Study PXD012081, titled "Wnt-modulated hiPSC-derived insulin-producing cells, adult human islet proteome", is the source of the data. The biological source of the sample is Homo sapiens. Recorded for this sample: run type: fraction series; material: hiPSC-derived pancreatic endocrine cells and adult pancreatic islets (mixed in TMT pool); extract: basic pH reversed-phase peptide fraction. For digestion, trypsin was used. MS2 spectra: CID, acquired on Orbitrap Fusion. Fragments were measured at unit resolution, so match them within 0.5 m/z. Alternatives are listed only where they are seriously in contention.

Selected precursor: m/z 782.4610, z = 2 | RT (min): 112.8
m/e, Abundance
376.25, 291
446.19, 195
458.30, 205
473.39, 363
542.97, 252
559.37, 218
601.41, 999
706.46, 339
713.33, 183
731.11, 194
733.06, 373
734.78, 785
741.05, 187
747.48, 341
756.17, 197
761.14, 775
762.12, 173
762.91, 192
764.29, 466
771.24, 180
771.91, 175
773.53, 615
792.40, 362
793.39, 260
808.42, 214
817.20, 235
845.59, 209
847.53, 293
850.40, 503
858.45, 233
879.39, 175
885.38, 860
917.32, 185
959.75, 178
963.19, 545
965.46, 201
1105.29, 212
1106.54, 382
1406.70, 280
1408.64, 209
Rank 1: [+229.1629]-SELFSGLPQK[+229.1629] (99%)
Chemical formula: C66[13C]8H120N14[15N]2O20
Explained intensity: 27%
Bonds covered: 7 of 9
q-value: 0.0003
Protein match: Probable arginine--tRNA ligase, mitochondrial (RARS2, Q5T160)
Position in protein: 116-125
Peak assignments:
- y(1), 376.25
- b(2), 446.19
- b(3), 559.37
- y(3), 601.41
- b(4), 706.46
- y(5), 771.24
- precursor-H2O++, 773.53
- b(6), 850.40
- y(6), 858.45